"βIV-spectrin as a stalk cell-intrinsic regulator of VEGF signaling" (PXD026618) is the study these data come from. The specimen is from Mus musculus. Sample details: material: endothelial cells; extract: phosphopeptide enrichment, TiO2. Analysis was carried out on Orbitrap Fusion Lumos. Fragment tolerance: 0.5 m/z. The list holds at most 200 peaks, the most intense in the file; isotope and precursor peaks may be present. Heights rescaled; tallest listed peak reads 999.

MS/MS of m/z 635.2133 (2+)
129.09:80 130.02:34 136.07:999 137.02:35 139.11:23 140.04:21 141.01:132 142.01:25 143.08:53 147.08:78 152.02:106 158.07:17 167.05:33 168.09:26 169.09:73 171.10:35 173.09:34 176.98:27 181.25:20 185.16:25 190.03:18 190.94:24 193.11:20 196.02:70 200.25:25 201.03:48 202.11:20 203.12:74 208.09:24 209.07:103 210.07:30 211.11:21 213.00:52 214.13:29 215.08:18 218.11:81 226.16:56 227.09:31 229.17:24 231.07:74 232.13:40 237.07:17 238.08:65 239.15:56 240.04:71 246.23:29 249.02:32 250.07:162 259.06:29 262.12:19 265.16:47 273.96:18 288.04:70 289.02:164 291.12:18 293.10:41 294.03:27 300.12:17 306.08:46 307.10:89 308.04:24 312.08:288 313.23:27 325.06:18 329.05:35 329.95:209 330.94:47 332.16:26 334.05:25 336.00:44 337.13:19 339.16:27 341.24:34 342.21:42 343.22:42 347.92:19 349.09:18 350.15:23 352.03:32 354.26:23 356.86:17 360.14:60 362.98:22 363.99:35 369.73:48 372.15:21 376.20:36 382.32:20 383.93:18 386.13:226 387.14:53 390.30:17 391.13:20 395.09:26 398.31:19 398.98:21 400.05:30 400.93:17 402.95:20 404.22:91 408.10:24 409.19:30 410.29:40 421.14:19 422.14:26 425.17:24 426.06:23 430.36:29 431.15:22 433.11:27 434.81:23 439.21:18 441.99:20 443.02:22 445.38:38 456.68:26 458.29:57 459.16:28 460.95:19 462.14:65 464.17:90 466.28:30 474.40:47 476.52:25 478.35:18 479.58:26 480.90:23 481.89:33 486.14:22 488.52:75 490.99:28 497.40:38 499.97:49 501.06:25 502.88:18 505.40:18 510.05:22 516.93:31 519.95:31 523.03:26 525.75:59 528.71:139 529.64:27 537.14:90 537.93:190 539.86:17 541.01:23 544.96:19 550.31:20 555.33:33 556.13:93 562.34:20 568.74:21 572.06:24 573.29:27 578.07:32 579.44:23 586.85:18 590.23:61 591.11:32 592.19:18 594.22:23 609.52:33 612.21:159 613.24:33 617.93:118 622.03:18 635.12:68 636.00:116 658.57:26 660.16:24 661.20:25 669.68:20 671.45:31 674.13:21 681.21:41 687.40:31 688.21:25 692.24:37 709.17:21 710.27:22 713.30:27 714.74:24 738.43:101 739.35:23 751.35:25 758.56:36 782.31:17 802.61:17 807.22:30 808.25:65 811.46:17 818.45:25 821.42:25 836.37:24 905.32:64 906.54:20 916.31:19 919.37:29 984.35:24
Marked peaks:
- y1 +K, 147.08
- y2 +A, 218.11
- y3 +A, 289.02
- y4 +P, 386.13
- y6 +PE, 612.21
- y6^2, 307.10
- b4, 490.99
- y3-18^2, 136.07
- y8-98, 738.43
- y9-98, 905.32
- b2-98, 169.09
- b3-98, 336.00
- y4 iso1, 387.14
- y6 iso1, 613.24
- y8-98 iso1, 739.35
Potential peptides:
- S[Phospho]VS[Phospho]GS[Phospho]PEPAAK (confidence 99%)
Modifications: phosphorylation on S1, phosphorylation on S3 and phosphorylation on S5
Molecular formula: C43H75N12O26P3
Calculated monoisotopic mass: 1268.4128 Da
Cleavages seen: 6 of 10